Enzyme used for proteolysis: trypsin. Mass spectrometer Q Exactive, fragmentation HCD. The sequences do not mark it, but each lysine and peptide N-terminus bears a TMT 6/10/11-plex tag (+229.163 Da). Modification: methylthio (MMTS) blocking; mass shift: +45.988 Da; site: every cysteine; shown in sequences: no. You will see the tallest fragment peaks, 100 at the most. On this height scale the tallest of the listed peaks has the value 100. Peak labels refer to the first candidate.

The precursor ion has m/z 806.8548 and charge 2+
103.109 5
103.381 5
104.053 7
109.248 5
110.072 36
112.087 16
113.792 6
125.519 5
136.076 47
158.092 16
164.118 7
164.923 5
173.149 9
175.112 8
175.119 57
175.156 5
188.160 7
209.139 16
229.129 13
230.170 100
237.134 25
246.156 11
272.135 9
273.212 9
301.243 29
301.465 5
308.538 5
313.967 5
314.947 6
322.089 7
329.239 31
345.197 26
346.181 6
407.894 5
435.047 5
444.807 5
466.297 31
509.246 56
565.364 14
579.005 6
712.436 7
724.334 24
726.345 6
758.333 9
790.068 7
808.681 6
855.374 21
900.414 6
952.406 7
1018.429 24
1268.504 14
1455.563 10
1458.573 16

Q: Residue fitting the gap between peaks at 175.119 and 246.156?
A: Measured gap 71.037 versus residue mass 71.037: a match to alanine (A).

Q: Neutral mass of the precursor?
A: Subtract 1.00728 from the m/z and multiply the result by 2: 1611.695 Da.

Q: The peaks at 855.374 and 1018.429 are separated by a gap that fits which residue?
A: The gap amounts to 163.055; the matching residue is tyrosine (Y) at residue mass 163.063.

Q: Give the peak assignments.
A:
175.119: y1+
246.156: y2+
758.333: y6+
1268.504: y10+
345.197: b1+
724.334: b4+
855.374: b5+
1018.429: b6+
158.092: y1-NH3+
229.129: y2-NH3+
322.089: internal TCA
104.053: M immonium
112.087: R-NH3 immonium
136.076: Y immonium
230.170: cleaved tag

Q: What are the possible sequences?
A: DYSEMYVTCAR
ID confidence: almost certain